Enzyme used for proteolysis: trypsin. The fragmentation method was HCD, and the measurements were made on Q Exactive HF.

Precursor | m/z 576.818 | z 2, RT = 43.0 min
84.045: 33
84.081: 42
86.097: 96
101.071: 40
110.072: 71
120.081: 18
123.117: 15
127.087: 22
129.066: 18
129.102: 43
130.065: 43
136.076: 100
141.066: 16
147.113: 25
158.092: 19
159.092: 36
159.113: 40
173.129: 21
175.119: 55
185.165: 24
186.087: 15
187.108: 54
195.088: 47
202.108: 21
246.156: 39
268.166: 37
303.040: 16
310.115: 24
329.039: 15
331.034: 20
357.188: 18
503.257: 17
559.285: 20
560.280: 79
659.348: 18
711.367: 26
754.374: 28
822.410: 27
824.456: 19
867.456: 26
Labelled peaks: {"147.113": "y1+ +K", "754.374": "y6+", "867.456": "y7+ +I", "187.108": "b2+ +VS", "129.102": "y1-H2O+", "268.166": "b3-H2O+", "159.113": "a2+", "84.081": "immonium K-NH3", "86.097": "immonium L/I", "136.076": "immonium Y"}
Possible peptides: {"VSVIDAK[+43.0058]SYK": "40%", "another sequence or form": "60%"}
Measured neutral mass: 1151.621 Da